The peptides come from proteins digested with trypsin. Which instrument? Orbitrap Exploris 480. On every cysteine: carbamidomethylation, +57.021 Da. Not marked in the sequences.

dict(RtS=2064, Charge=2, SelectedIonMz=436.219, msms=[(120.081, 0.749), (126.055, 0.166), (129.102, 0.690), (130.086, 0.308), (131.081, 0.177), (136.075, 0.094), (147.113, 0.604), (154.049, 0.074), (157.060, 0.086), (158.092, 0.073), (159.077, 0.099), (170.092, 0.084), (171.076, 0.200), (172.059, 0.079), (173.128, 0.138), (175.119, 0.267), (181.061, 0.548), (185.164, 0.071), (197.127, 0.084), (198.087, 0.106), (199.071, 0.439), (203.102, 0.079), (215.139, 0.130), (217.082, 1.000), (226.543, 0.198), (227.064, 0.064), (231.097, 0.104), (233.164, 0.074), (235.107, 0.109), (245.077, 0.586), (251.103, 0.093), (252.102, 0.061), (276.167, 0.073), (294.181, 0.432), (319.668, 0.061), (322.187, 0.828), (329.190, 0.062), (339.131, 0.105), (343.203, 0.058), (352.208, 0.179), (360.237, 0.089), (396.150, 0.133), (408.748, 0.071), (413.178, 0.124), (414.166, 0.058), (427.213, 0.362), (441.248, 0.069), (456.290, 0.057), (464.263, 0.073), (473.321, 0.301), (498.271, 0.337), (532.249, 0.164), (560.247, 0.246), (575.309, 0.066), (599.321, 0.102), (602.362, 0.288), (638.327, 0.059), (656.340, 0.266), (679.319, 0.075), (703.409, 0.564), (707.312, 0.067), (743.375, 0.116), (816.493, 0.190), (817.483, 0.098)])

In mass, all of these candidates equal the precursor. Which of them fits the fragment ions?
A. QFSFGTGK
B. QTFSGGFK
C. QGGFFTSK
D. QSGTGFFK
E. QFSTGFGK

D, that is, QSGTGFFK. b and y ion matches: 2 for A, 3 for B, 2 for C, 7 for D and 2 for E.

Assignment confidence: 0.99
Annotated peaks: 147.113 is y1 +K; 294.181 is y2 +F; 441.248 is y3 +F; 498.271 is y4 +G; 599.321 is y5 +T; 656.340 is y6 +G; 743.375 is y7 +S; 129.102 is y1-H2O; 130.086 is y1-NH3; 638.327 is y6-H2O; 319.668 is y6-H2O++; 198.087 is b2-H2O; 199.071 is b2-NH3; 413.178 is b5-H2O; 414.166 is b5-NH3; 560.247 is b6-H2O; 707.312 is b7-H2O; 427.213 is precursor-H2O++; 120.081 is immonium F